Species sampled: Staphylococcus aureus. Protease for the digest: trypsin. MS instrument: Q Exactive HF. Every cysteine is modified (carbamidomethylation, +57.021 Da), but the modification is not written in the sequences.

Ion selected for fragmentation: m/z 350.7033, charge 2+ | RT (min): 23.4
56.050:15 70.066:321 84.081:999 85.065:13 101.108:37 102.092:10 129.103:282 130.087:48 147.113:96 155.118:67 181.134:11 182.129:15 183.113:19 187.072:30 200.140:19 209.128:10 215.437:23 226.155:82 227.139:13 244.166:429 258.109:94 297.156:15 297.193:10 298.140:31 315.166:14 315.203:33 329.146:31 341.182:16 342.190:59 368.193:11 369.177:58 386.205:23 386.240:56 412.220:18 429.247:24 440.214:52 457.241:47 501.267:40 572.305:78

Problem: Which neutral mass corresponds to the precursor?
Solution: 699.392 Da, where the mass equals 2 times (m/z − 1.00728).

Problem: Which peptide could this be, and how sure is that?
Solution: KADAAPK - near certain

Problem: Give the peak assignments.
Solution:
ion	m/z
imm(P)	70.07
imm(K-NH3)	84.08
a(1)	101.11
y(1)-H2O	129.10
y(1)-NH3	130.09
y(1)	147.11
b(2)-H2O	182.13
b(2)-NH3	183.11
internal AD	187.07
b(2)	200.14
y(2)-H2O	226.16
y(2)-NH3	227.14
y(2)	244.17
internal ADA	258.11
b(3)-H2O	297.16
y(3)-H2O	297.19
b(3)-NH3	298.14
b(3)	315.17
y(3)	315.20
internal ADAA	329.15
p-NH3²⁺	342.19
b(4)-H2O	368.19
b(4)-NH3	369.18
b(4)	386.21
y(4)	386.24
a(5)	429.25
b(5)-NH3	440.21
b(5)	457.24
y(5)	501.27
y(6)	572.31

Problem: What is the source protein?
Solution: Large ribosomal subunit protein uL3 (rplC, P60448), residues 79 to 85.